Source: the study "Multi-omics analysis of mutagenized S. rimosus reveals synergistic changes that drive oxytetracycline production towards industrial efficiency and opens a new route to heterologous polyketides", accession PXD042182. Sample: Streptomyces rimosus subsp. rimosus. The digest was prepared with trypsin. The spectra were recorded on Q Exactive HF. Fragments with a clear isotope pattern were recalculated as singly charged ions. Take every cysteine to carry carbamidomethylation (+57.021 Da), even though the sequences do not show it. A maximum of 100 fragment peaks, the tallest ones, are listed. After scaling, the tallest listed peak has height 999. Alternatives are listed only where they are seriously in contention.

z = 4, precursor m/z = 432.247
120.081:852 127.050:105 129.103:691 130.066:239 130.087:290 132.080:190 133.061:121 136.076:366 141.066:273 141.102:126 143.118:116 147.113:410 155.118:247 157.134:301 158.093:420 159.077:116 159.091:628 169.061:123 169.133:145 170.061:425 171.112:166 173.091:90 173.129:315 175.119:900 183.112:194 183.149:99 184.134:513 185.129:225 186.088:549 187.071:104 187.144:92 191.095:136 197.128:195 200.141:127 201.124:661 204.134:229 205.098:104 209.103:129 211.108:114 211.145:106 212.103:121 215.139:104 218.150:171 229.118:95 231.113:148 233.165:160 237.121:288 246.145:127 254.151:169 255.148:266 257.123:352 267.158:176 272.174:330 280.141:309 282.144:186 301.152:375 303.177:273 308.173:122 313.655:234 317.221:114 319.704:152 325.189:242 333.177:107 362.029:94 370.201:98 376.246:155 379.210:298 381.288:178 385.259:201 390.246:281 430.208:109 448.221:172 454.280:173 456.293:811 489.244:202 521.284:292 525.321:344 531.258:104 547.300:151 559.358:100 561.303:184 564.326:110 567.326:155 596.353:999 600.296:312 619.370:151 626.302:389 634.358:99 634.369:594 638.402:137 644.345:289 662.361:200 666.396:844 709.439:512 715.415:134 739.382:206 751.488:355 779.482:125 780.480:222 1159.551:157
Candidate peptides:
1. GDKFLTVANALAAHVAK, almost certain
Formula: C78H128N22O22; Calculated monoisotopic mass: 1724.9574 Da; Share of listed intensity explained: 31%; Backbone bonds with an ion: 12 of 16; From protein: Elongation factor Ts (tsf, A0ABY3YYW5); Protein positions: 88-104; Observed mass: 1724.959 Da
Fragment ions: 596.353 = y6; 120.081 = F immonium; 129.103 = y1-H2O; 201.124 = y2-NH3; 709.439 = y7; 147.113 = y1; 301.152 = b3; 257.123 = int ANA; 525.321 = y5; 280.141 = int AAH; 379.210 = int AAHV; 130.087 = y1-NH3; 644.345 = b6-H2O; 780.480 = y8; 662.361 = b6; 561.303 = b5; 454.280 = y4; 448.221 = b4; 218.150 = y2; 200.141 = y2-H2O; 308.173 = int AHV; 317.221 = y3; 430.208 = b4-H2O; 634.358 = a6